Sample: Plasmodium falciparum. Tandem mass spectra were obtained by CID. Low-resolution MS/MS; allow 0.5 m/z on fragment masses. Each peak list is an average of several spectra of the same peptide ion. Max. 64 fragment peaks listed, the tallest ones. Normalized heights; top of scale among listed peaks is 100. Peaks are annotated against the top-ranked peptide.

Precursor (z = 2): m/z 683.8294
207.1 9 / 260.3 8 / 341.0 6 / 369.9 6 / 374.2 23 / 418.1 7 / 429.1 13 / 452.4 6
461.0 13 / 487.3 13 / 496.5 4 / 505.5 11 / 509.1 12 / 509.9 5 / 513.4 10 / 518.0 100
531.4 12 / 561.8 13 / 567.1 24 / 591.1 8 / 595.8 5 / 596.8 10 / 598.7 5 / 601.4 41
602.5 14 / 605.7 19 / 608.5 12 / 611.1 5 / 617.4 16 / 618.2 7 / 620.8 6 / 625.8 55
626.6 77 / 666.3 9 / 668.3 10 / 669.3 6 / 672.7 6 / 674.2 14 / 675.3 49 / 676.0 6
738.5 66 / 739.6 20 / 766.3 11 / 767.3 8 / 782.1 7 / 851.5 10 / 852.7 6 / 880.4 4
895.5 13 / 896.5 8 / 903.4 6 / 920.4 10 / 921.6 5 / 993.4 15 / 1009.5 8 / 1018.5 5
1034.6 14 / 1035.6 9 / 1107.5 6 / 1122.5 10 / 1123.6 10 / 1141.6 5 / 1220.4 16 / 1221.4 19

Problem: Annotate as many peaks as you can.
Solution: 260.3 [y2], 374.2 [y3], 487.3 [y4], 601.4 [y5], 738.5 [y6], 369.9 [y6^2], 851.5 [y7], 1018.5 [y8], 567.1 [y9^2], 766.3 [b6], 880.4 [b7], 993.4 [b8], 1107.5 [b9], 461.0 [y8-H3PO4^2], 1034.6 [y9-H3PO4], 518.0 [y9-H3PO4^2], 418.1 [b4-H3PO4], 531.4 [b5-H3PO4], 611.1 [b5-H2O], 668.3 [b6-H3PO4], 895.5 [b8-H3PO4], 1009.5 [b9-H3PO4], 505.5 [b9-H3PO4^2], 1122.5 [b10-H3PO4], 561.8 [b10-H3PO4^2], 207.1 [a2], 675.3 [p-H2O^2], 602.5 [y5 isotope], 669.3 [b6-H3PO4 isotope], 739.6 [y6 isotope], 852.7 [y7 isotope], 896.5 [b8-H3PO4 isotope], 1035.6 [y9-H3PO4 isotope]

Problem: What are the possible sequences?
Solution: SFNS[Phospho]LHNINIK
Confidence in the match: high, 99%

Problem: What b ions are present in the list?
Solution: b6, b7, b8 and b9.

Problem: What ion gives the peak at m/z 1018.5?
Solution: The peak at m/z 1018.5 is y8: the last 8 residues (SLHNINIK), charge 1+.